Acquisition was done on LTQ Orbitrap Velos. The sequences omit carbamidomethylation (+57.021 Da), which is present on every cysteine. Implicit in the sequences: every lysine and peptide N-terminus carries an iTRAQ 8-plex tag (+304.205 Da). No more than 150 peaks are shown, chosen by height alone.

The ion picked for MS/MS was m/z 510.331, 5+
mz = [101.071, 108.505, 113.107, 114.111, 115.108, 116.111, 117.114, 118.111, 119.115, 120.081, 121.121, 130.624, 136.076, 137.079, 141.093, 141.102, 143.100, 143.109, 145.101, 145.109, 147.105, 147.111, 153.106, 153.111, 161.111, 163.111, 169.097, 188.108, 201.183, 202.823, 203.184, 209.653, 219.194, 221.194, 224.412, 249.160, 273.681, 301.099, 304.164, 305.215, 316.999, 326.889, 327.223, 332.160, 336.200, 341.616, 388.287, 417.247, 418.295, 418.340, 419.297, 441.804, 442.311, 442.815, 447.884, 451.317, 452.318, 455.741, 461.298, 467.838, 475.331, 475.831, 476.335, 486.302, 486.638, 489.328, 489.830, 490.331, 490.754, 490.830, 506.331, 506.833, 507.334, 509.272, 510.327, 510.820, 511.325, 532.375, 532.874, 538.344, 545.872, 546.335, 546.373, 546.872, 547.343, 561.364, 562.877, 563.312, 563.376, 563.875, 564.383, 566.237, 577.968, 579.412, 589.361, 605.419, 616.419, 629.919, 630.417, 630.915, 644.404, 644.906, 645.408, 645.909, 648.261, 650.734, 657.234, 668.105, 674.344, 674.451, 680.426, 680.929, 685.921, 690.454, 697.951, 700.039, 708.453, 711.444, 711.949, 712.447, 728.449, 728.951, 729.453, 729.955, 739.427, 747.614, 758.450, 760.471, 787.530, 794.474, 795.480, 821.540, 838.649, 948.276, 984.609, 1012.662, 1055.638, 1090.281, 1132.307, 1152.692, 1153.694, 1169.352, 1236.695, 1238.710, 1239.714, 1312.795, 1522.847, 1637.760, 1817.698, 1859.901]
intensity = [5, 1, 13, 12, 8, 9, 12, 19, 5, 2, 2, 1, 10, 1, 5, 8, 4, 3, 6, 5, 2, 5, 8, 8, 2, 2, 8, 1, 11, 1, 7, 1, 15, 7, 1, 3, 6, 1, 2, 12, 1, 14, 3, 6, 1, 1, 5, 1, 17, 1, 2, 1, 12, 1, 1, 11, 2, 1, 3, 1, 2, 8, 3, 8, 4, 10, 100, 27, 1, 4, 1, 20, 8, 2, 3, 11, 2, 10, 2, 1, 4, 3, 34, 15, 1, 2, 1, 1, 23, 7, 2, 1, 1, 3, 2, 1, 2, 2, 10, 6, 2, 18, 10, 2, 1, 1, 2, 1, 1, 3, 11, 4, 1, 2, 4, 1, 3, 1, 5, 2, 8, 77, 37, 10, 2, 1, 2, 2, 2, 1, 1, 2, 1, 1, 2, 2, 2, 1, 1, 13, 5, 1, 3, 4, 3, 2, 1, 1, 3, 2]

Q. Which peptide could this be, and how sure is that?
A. LQKLPAYIEKK
Certainty: 0.99

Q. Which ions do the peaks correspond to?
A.
| m/z | ion |
|---|---|
| 101.071 | imm Q |
| 113.107 | tag reporter |
| 114.111 | tag reporter |
| 115.108 | tag reporter |
| 116.111 | tag reporter |
| 117.114 | tag reporter |
| 118.111 | tag reporter |
| 119.115 | tag reporter |
| 121.121 | tag reporter |
| 136.076 | imm Y |
| 137.079 | imm Y isotope |
| 141.102 | int(PA-CO) |
| 169.097 | int(PA) |
| 305.215 | whole tag |
| 332.160 | int(PAY) |
| 418.295 | b1 |
| 419.297 | b1 isotope |
| 442.311 | y2 2+ |
| 442.815 | y2 2+ isotope |
| 451.317 | y1 |
| 452.318 | y1 isotope |
| 486.302 | y7 3+ |
| 486.638 | y7 3+ isotope |
| 489.830 | b3 2+ |
| 490.331 | b3 2+ isotope |
| 490.830 | b3 2+ 2nd isotope |
| 506.833 | y3 2+ |
| 507.334 | y3 2+ isotope |
| 510.327 | precursor 5+ |
| 546.373 | b4 2+ |
| 546.872 | b4 2+ isotope |
| 561.364 | int(QK) |
| 563.376 | y4 2+ |
| 563.875 | y4 2+ isotope |
| 564.383 | y4 2+ 2nd isotope |
| 630.417 | b6 2+ |
| 630.915 | b6 2+ isotope |
| 644.906 | y5 2+ |
| 645.408 | y5 2+ isotope |
| 645.909 | y5 2+ 2nd isotope |
| 674.451 | int(QKL) |
| 680.426 | y6 2+ |
| 680.929 | y6 2+ isotope |
| 711.949 | b7 2+ |
| 712.447 | b7 2+ isotope |
| 728.951 | y7 2+ |
| 729.453 | y7 2+ isotope |
| 729.955 | y7 2+ 2nd isotope |
| 1012.662 | y3 |

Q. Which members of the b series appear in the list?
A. b1, b3, b4, b6 and b7.

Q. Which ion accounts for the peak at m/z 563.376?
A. The ion observed at m/z 563.376 is y4 2+. It represents the last 4 residues (IEKK), charge 2+.

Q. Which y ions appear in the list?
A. y1, y2, y3, y4, y5, y6 and y7.